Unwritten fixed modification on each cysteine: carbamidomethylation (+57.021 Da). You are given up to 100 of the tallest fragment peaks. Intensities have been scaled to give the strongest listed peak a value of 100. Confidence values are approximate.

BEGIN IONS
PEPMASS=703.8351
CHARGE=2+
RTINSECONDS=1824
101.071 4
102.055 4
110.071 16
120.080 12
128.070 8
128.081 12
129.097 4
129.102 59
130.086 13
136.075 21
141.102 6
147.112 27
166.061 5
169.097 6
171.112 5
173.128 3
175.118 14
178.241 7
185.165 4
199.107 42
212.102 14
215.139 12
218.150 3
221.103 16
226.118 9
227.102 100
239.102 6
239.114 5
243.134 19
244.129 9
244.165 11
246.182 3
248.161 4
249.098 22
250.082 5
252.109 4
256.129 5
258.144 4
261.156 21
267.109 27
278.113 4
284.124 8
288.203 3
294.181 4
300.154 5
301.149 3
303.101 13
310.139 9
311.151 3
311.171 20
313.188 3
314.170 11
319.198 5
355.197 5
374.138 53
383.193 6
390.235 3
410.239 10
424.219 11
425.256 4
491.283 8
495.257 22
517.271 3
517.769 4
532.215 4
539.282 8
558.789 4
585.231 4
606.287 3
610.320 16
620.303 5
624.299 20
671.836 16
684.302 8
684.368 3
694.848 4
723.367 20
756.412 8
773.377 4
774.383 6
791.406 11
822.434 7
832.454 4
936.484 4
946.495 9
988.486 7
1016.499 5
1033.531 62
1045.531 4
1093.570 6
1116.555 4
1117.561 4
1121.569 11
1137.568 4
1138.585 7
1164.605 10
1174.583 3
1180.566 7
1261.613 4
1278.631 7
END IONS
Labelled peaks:
m/z 147.112: y1 +K
m/z 261.156: y2 +N
m/z 424.219: y3 +Y
m/z 495.257: y4 +A
m/z 624.299: y5 +E
m/z 723.367: y6 +V
m/z 822.434: y7 +V
m/z 936.484: y8 +N
m/z 1033.531: y9 +P
m/z 517.271: y9^2+
m/z 1180.566: y10 +M[+15.9949]
m/z 227.102: b2 +[+26.0157]-AE
m/z 374.138: b3 +M[+15.9949]
m/z 585.231: b5 +PN
m/z 684.302: b6 +V
m/z 129.102: y1-H2O
m/z 130.086: y1-NH3
m/z 244.129: y2-NH3
m/z 606.287: y5-H2O
m/z 1016.499: y9-NH3
m/z 310.139: b3-CH4SO
m/z 620.303: b6-CH4SO
m/z 199.107: a2
m/z 671.836: prec-CH4SO^2+
m/z 212.102: int PN
m/z 278.113: int YN
m/z 300.154: int VEA
m/z 311.171: int PNV
m/z 313.188: int NVV
m/z 410.239: int PNVV
m/z 539.282: int PNVVE
m/z 610.320: int PNVVEA
m/z 102.055: imm E
m/z 136.075: imm Y
m/z 517.769: y9^2+ isotope
Possible peptides:
* [+26.0157]-AEM[+15.9949]PNVVEAYNK (90%)
Mods: an acetaldehyde adduct on the N-terminus and oxidation on M3
Error: +0.6 ppm
Explained intensity: 58%
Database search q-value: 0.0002
Observed mass: 1405.656 Da

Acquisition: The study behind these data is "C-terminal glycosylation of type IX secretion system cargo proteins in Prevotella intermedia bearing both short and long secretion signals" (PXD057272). Sample: Prevotella intermedia ATCC 25611 = DSM 20706. Sample details: strain: ATCC 25611; medium: brain-heart infusion and tryptic soy broth with hemin, vitamin K and cysteine; time: 24 h growth. Proteolysis: trypsin. MS instrument: Orbitrap Fusion Lumos.